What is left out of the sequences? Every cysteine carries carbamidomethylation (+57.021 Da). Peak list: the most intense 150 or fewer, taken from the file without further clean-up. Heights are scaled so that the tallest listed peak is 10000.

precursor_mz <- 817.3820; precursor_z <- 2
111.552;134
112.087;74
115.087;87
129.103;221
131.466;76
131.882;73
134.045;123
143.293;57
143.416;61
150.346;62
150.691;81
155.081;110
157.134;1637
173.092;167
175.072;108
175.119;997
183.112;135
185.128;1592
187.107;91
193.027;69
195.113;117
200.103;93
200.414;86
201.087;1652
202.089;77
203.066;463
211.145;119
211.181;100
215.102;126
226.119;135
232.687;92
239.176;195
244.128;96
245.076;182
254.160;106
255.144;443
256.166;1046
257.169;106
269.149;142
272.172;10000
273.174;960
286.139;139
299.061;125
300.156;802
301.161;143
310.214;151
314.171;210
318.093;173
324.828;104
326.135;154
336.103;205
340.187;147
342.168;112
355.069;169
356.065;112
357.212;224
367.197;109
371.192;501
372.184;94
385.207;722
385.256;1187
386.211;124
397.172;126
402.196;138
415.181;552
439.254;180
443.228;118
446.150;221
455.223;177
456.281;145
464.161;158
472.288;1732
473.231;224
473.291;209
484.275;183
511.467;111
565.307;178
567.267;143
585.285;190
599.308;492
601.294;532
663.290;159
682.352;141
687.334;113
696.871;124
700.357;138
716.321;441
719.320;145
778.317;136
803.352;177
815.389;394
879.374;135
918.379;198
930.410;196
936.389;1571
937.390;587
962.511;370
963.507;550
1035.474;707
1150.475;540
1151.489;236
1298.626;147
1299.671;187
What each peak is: y1 at 134.045, a2 at 157.134, b2 at 185.128, y2-H2O at 203.066, b3 at 256.166, b3+i at 257.169, internal AEV at 300.156, internal AEV+i at 301.161, internal IAE at 314.171, y3-H2O at 318.093, y3 at 336.103, a4 at 357.212, b4-H2O at 367.197, internal VDVG at 371.192, b4 at 385.207, b4+i at 386.211, internal GTDK at 402.196, internal AEVD at 415.181, y4-H2O at 446.150, a5 at 456.281, y4 at 464.161, b5 at 484.275, b6 at 599.308, y6 at 663.290, y14-H2O²⁺ at 716.321, y7 at 778.317, y8 at 879.374, y9-H2O at 918.379, y9 at 936.389, y9+i at 937.390, y10 at 1035.474, y11 at 1150.475
What it could be:
1) AIAEVDVGTDKAQN[Deamidated]SD [95%]
Modified residues: deamidation on N14
Mass error: +1.0 ppm
Source protein: DNA-directed RNA polymerase II subunit GRINL1A (POLR2M, P0CAP2)
Organism: Homo sapiens
Residues the ladder does not order: A1-I2, K11-A12, N14-S15

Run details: Material from Homo sapiens was analysed. Peptides were fragmented with HCD.